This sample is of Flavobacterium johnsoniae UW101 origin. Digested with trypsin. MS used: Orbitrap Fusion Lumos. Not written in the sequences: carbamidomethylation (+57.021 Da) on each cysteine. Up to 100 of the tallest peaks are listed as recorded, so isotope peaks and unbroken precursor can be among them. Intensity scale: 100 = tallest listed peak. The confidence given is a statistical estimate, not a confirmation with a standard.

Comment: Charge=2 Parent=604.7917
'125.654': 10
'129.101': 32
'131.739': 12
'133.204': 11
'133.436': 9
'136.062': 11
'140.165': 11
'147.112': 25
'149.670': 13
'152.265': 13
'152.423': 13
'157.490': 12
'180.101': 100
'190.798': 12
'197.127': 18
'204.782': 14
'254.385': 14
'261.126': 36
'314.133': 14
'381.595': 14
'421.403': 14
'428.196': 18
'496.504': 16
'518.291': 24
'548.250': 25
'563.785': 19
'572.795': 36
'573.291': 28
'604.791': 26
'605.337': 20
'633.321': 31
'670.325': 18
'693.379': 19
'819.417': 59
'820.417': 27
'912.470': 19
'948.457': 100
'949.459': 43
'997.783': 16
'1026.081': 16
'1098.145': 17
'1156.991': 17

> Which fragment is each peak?
129.10 [y(1)-H2O], 147.11 [y(1)], 197.13 [b(2)-CH4SO], 261.13 [b(2)], 518.29 [y(4)], 548.25 [y(9)^2], 572.80 [parent-CH4SO^2], 573.29 [parent-CH4SO^2 13C], 604.79 [parent^2], 633.32 [y(5)], 819.42 [y(7)], 820.42 [y(7) 13C], 948.46 [y(8)], 949.46 [y(8) 13C]

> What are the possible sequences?
LM(ox)ESVDENKK
ID confidence: 99%

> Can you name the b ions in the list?
b2.

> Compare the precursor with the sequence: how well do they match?
Using the theoretical m/z of 604.7950, one obtains an error of -5.5 ppm.

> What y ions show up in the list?
y1, y4, y5, y7, y8 and y9.

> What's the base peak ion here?
The ion y(8) accounts for m/z 948.457: the last 8 residues (ESVDENKK), charge 1+.